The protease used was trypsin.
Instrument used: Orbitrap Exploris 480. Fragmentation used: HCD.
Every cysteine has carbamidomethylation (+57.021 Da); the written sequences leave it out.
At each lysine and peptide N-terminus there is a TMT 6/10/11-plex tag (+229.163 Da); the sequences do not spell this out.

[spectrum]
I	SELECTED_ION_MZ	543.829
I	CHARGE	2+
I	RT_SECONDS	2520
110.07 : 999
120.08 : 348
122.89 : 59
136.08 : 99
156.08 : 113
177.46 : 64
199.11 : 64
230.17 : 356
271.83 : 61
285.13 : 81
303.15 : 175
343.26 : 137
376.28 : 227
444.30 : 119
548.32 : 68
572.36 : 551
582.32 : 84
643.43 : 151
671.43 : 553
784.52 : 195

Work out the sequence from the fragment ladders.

With a charge of 2+, the precursor at m/z 543.829 amounts to 1085.643 Da as a neutral molecule.

b-ion series, N-terminus onward, starting at 1.007 (a proton):
b1 343.26: +342.25 = L/I with the terminal +229.16
b2 444.30: +101.04 = T
b3 572.36: +128.06 = Q
b4 671.43: +99.07 = V
b5 784.52: +113.09 = L/I
Remainder from the last b ion to MH+ minus water: 284.12 = a gap, perhaps F + H

Putting the steps together: LTQVL[284.12]. This is not a full sequence. Mass does not tell L from I, so L stands for either.

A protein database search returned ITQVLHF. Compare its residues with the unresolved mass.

HF accounts for the 284.12 gap (calc. 284.127).
Calculated mass 1085.644 Da; observed 1085.643 Da.

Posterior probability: 95%
Ions assigned: 110.07 imm H | 671.43 b4 | 572.36 b3 | 230.17 cleaved tag | 120.08 imm F | 784.52 b5 | 303.15 y2 | 643.43 a4 | 343.26 b1 | 444.30 b2 | 285.13 y2-H2O